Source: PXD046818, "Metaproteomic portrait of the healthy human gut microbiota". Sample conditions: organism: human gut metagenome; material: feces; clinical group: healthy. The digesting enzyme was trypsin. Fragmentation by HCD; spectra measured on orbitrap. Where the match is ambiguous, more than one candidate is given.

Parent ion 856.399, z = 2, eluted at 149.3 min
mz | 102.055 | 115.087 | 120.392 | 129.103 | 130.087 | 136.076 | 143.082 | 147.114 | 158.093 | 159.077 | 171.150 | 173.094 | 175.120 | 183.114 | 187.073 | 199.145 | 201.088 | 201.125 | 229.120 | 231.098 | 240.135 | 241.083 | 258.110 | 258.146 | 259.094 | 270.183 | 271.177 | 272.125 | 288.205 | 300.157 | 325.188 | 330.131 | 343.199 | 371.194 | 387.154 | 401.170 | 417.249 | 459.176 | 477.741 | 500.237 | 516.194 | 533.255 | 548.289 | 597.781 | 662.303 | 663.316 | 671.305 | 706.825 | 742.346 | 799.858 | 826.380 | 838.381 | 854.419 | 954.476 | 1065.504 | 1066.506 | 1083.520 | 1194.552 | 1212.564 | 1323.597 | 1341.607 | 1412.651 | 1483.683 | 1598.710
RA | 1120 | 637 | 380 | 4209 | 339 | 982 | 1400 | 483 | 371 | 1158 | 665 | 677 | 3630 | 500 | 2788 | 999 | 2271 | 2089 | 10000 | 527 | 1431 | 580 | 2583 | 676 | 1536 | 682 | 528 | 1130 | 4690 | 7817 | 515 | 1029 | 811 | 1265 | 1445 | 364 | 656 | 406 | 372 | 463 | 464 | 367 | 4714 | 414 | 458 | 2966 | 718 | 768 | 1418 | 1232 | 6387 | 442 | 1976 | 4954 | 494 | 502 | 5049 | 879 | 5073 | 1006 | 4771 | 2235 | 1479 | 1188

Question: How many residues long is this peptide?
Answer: Residues: 14.

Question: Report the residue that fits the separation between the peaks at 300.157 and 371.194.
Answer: The two peaks differ by 71.037; this matches alanine (A), residue mass 71.037.

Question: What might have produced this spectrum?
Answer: IDAAEEEKYDMEIR, probability 99%

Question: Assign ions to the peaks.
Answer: 102.055 immonium E, 115.087 AA-CO internal, 136.076 immonium Y, 143.082 AA internal, 158.093 y1-NH3, 159.077 DA-CO internal, 173.094 AE-CO internal, 175.120 y1, 187.073 DA internal, 201.088 AE internal, 201.125 a2, 229.120 b2, 231.098 EE-CO internal, 240.135 EK-H2O internal, 241.083 EE-H2O internal, 258.110 DAA internal, 258.146 EK internal, 259.094 EE internal, 271.177 y2-NH3, 272.125 AAE internal, 288.205 y2, 300.157 b3, 330.131 AEE internal, 343.199 a4, 371.194 b4, 387.154 DAAE internal, 401.170 AAEE internal, 417.249 y3, 459.176 AEEE internal, 477.741 y7^2+, 500.237 b5, 533.255 y8-H2O^2+, 548.289 y4, 597.781 y9-H2O^2+, 662.303 y10-H2O^2+, 663.316 y5, 671.305 y10^2+, 706.825 y11^2+, 742.346 y12^2+, 799.858 y13^2+, 826.380 y6, 954.476 y7, 1065.504 y8-H2O, 1066.506 y8-H2O iso1, 1083.520 y8, 1194.552 y9-H2O, 1212.564 y9, 1323.597 y10-H2O, 1341.607 y10, 1412.651 y11, 1483.683 y12, 1598.710 y13